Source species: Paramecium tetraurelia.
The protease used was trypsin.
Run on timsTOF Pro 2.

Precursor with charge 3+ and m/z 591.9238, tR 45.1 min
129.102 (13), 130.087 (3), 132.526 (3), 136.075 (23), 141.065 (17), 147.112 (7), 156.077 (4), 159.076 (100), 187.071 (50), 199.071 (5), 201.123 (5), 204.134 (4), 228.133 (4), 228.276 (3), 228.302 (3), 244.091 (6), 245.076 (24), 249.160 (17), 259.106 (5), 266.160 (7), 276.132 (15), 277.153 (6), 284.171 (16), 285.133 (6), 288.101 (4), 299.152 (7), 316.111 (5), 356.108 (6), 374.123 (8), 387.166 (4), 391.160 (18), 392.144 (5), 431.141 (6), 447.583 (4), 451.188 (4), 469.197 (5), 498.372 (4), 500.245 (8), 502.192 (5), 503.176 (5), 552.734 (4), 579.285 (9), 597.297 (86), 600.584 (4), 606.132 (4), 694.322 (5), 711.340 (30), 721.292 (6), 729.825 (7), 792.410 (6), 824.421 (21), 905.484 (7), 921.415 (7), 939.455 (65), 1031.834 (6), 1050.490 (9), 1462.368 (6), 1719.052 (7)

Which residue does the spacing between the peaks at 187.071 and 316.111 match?
The difference is 129.040, which corresponds to glutamate (E), residue mass 129.043.

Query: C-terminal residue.
K = lysine.

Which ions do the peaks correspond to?
y1+ at 147.112, y2+ at 284.171, y4+ at 500.245, y5+ at 597.297, y5++ at 299.152, y6+ at 711.340, y7+ at 824.421, y8+ at 939.455, y12++ at 729.825, b2+ at 187.071, b3+ at 316.111, b4+ at 431.141, y1-H2O+ at 129.102, y1-NH3+ at 130.087, y2-H2O+ at 266.160, y5-H2O+ at 579.285, y9-NH3+ at 1050.490, a2+ at 159.076, int. LN at 228.133, int. QD at 244.091, int. ED at 245.076, int. FQ at 276.132, int. FQD at 391.160, int. DEF at 392.144

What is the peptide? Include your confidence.
DAEDEFQDLNPSEHK (secure)

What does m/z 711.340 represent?
The signal at m/z 711.340 is annotated y6+: the last 6 residues (NPSEHK), charge 1+.